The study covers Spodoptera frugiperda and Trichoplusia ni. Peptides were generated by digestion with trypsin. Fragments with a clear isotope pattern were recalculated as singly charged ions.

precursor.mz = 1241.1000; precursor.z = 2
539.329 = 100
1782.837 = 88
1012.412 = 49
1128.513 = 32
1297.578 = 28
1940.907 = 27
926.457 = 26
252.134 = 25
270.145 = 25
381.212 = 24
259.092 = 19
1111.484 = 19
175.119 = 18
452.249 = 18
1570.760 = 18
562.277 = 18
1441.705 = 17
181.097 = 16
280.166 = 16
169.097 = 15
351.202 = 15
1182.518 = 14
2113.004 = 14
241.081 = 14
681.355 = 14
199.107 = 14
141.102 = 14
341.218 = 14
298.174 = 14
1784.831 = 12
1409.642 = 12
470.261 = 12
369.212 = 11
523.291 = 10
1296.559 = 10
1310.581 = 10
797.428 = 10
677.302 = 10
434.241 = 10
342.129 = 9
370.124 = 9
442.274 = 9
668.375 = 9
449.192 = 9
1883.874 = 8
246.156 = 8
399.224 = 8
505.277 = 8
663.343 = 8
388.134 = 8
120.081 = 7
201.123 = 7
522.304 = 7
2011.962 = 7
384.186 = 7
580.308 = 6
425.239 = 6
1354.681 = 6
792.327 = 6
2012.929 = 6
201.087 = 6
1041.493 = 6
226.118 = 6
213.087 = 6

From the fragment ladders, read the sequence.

Taking the precursor at m/z 1241.1000 with its charge of 2+, we get a neutral mass of 2480.185 Da.

y ions: C-terminus first, starting mass water plus a proton (19.018):
y1 175.119: +156.101 = R
y2 246.156: +71.037 = A
y4 442.274: +196.118 = a gap that could be P + V
y5 539.329: +97.055 = P
y6 668.375: +129.046 = E
y8 926.457: +258.082 = tentatively E + E
y9 1041.493: +115.036 = D
y10 1128.513: +87.020 = S
y12 1354.681: +226.168 = tentatively L/I + L/I
y13 1441.705: +87.024 = S
y14 1570.760: +129.055 = E
y16 1782.837: +212.077 = a gap that could be D + P
y17 1883.874: +101.037 = T
y18 1940.907: +57.033 = G
y19 2011.962: +71.055 = A
y20 2113.004: +101.042 = T
Gap from the last y ion to MH+: 368.19 = a gap (residues unknown)

With a proton (1.007) as the starting point, the b ladder from the N-terminus reads:
b2 169.097: +168.090 = a gap that could be A + P
b3 270.145: +101.048 = T
b4 369.212: +99.067 = V
b5 470.261: +101.049 = T

Sequence with mass gaps: {168.090}TVTAGT{212.077}ES{226.168}SD{258.082}EP{196.118}AR.

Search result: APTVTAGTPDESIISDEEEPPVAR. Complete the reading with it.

168.090 Da is AP, whose residues add up to 168.090.
212.077 Da is PD, whose residues add up to 212.080.
226.168 Da is II, whose residues add up to 226.168.
258.082 Da is EE, whose residues add up to 258.085.
196.118 Da is PV, whose residues add up to 196.121.
The peptide's calculated mass is 2480.192 Da.

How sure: 0.99
Assigned peaks: 539.329 [y5], 1782.837 [y16], 1128.513 [y10], 1940.907 [y18], 926.457 [y8], 252.134 [b3-18], 270.145 [b3], 259.092 [internal-EE], 1111.484 [y10-17], 175.119 [y1], 452.249 [b5-18], 1570.760 [y14], 1441.705 [y13], 181.097 [internal-PT-18], 280.166 [internal-PTV-18], 169.097 [b2], 351.202 [b4-18], 2113.004 [y20], 241.081 [internal-EE-18], 681.355 [b8-18], 199.107 [internal-PT], 141.102 [a2], 341.218 [a4], 298.174 [internal-PTV], 470.261 [b5], 369.212 [b4], 523.291 [b6-18], 342.129 [internal-PDE], 370.124 [internal-EEE-18], 442.274 [y4], 668.375 [y6], 1883.874 [y17], 246.156 [y2], 399.224 [internal-PTVT], 388.134 [internal-EEE], 201.123 [internal-TV], 522.304 [y5-17], 2011.962 [y19], 580.308 [b7-18], 1354.681 [y12], 1041.493 [y9], 213.087 [internal-PD]